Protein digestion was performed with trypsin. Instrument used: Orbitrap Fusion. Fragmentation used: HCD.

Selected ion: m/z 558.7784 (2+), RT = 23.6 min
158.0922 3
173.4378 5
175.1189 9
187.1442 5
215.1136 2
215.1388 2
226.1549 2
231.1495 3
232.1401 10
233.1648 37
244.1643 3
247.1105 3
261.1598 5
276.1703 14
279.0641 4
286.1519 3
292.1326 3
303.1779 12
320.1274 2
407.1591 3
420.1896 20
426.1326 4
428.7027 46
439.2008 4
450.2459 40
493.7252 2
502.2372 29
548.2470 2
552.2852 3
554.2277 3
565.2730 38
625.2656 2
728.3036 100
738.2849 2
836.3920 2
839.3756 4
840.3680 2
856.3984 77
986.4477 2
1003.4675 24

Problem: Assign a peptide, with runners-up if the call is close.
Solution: IFKM[+31.9898]DFAGR - 0.90

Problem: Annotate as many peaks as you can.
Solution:
ion	m/z
y6	728.30
y7	856.40
y7++	428.70
y4	450.25
y5	565.27
a2	233.16
y8++	502.24
y8	1003.47
y7-NH3++	420.19
int. FK	276.17
y3	303.18
y2	232.14
y1	175.12
b2	261.16
int. M[+31.9898]DF	426.13
y7-NH3	839.38
int. FKM[+31.9898]	439.20
int. M[+31.9898]D	279.06
b4	552.29
int. FKM[+31.9898]D	554.23
int. KM[+31.9898]	292.13
int. KM[+31.9898]D	407.16
y1-NH3	158.09
y3-NH3	286.15
y2-NH3	215.11
y8-NH3++	493.73
y8-NH3	986.45
y5-NH3	548.25